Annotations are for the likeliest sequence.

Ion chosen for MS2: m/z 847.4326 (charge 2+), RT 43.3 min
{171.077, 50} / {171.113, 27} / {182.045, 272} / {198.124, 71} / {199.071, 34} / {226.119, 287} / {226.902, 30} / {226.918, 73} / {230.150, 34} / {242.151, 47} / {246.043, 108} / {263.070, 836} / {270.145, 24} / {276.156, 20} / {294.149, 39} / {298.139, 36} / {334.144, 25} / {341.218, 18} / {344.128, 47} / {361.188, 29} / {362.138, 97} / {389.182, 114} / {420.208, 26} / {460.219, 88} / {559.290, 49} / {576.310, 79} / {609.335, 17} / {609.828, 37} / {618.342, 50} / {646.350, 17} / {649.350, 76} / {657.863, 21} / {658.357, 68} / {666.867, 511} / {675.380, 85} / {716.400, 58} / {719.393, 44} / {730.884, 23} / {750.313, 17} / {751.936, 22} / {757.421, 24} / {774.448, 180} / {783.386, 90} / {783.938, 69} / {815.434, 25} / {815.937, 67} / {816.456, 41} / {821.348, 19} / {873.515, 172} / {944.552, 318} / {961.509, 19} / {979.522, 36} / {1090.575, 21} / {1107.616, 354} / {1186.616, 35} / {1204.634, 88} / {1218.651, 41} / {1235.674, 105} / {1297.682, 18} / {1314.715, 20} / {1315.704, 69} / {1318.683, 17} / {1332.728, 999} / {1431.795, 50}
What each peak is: 276.16 y2 +EK | 420.21 y4 +SG | 576.31 y5 +R | 675.38 y6 +V | 774.45 y7 +V | 873.52 y8 +V | 944.55 y9 +A | 1107.62 y10 +Y | 1235.67 y11 +Q | 618.34 y11++ | 1332.73 y12 +P | 666.87 y12++ | 1431.80 y13 +V | 716.40 y13++ | 263.07 b2 +N[Deamidated]M[Oxidation] | 362.14 b3 +V | 750.31 b6 +PQY | 821.35 b7 +A | 658.36 y6-NH3 | 757.42 y7-NH3 | 1218.65 y11-NH3 | 609.34 y11-H2O++ | 609.83 y11-NH3++ | 1314.72 y12-H2O | 1315.70 y12-NH3 | 657.86 y12-H2O++ | 199.07 b2-CH4SO | 246.04 b2-NH3 | 298.14 b3-CH4SO | 344.13 b3-H2O | 1297.68 b12-CH4SO | 334.14 a3 | 815.43 prec-CH4SO++ | 171.11 internal AV | 198.12 internal PQ-CO | 226.12 internal PQ | 389.18 internal PQY | 460.22 internal PQYA | 559.29 internal PQYAV
Leading candidate: N[Deamidated]M[Oxidation]VPQYAVVVRSGEK (99%)
Molecular formula: C73H120N20O24S; Precursor mass error: +0.1 ppm; Share of listed intensity explained: 80%; Bond coverage: 11 of 14; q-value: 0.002; Residues whose order the peaks leave open: N1-M2, S12-G13, E14-K15

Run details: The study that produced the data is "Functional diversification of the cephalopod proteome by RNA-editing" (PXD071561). The sample derives from Doryteuthis pealeii. Cleaved with trypsin. MS instrument: Orbitrap Exploris 480 | fragmentation: HCD.